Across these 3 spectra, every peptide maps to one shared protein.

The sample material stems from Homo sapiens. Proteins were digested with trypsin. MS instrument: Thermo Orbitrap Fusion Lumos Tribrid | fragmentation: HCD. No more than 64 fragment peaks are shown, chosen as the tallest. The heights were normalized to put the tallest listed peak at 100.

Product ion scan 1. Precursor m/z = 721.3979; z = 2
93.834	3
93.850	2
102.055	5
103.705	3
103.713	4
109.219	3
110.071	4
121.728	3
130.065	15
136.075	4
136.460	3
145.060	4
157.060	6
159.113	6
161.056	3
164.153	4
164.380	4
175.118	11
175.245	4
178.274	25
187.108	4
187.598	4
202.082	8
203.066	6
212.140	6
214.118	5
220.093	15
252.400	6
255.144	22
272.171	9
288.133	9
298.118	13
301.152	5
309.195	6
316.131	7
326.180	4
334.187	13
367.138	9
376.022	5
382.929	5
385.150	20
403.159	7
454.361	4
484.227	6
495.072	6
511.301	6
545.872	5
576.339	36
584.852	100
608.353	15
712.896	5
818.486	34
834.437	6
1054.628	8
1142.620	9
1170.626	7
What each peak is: 175.118 = y1 +R | 272.171 = y2 +P | 511.301 = y5 +PAA | 608.353 = y6 +P | 818.486 = y8 +PL | 584.852 = y11 2+ +PPR | 145.060 = b2 +SG | 834.437 = b8 | 1170.626 = b12 | 255.144 = y2-NH3 | 326.180 = y3-NH3 | 1054.628 = y10-NH3 | 576.339 = y11-NH3 2+ | 712.896 = precursor-NH3 2+ | 102.055 = imm(E)
Candidate: SGEPPRPLPPAAPR - high, 99%

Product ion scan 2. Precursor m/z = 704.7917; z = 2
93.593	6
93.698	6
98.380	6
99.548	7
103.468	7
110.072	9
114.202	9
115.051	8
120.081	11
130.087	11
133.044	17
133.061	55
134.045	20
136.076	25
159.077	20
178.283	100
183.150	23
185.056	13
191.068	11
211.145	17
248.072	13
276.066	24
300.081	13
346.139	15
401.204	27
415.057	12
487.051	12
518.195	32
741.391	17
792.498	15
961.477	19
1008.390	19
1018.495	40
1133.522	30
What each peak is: 134.045 = y1 +D | 191.068 = y2 +G | 401.204 = y4 +PL | 741.391 = y7 +RPS | 961.477 = y9 +GY | 1018.495 = y10 +G | 1133.522 = y11 +D | 276.066 = b2 +DC[Carbamidomethyl] | 1008.390 = b9 | 248.072 = a2 | 133.044 = imm(C(cam)) | 136.076 = imm(Y)
Candidate: DC[Carbamidomethyl]DGGYRPSPLGD - high, 99%

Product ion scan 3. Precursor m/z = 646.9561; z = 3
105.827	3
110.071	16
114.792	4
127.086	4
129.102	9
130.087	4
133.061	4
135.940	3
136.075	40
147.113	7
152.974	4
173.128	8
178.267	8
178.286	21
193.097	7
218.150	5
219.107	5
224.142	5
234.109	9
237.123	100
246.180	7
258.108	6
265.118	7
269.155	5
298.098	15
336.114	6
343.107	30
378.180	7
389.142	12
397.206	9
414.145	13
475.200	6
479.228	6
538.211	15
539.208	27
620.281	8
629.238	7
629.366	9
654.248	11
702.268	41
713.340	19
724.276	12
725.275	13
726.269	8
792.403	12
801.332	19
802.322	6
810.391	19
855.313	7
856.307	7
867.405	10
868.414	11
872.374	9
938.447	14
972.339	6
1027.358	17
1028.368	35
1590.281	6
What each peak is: 147.113 = y1 +K | 218.150 = y2 +A | 479.228 = y4 +C[Carbamidomethyl]T | 713.340 = y6 +PH | 810.391 = y7 +P | 867.405 = y8 +G | 938.447 = y9 +A | 298.098 = b2 +HC[Carbamidomethyl] | 539.208 = b5 +SPG | 702.268 = b6 +Y | 801.332 = b7 +V | 872.374 = b8 +A | 129.102 = y1-H2O | 130.087 = y1-NH3 | 258.108 = int(EAG) | 110.071 = imm(H) | 136.075 = imm(Y) | 868.414 = y8 iso1
Candidate: HC[Carbamidomethyl]SPGYVAEAGPPHC[Carbamidomethyl]TAK - high, 99%

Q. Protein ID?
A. Latent-transforming growth factor beta-binding protein 2 (LTBP2, Q14767).